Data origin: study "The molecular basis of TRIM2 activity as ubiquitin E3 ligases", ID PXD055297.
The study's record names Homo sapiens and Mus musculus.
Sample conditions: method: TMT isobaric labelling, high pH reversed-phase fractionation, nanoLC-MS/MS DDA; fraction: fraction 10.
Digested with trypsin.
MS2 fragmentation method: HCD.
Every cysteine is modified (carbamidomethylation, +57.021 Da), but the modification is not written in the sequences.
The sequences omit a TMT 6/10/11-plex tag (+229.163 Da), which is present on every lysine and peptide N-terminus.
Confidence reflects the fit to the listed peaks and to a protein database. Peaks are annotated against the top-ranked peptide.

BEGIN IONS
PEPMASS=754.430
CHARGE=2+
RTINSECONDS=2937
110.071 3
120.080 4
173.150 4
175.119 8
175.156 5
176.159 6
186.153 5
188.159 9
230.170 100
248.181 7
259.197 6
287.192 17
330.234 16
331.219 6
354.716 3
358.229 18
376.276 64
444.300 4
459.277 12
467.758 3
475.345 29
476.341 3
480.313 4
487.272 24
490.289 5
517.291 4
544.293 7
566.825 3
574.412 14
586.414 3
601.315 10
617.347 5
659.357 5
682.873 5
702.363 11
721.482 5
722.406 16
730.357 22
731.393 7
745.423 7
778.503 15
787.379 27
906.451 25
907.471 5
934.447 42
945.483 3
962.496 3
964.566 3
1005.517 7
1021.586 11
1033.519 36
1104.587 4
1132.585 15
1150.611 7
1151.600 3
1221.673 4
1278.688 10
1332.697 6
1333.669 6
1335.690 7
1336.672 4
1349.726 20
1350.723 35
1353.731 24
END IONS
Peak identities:
mz,ion
376.276,y(1)
475.345,y(2)
574.412,y(3)
721.482,y(4)
778.503,y(5)
1021.586,y(7)
358.229,b(1)
487.272,b(2)
730.357,b(4)
787.379,b(5)
934.447,b(6)
1033.519,b(7)
1132.585,b(8)
330.234,a(1)
459.277,a(2)
702.363,a(4)
906.451,a(6)
1005.517,a(7)
1104.587,a(8)
745.423,precursor-H2O++
120.080,imm F
230.170,intact tag
Proposed peptide: QEENGFVVK 55%; QEENGVFVK 15%
The peaks leave doubt about the order of one residue pair.
Precursor neutral mass: 1506.845 Da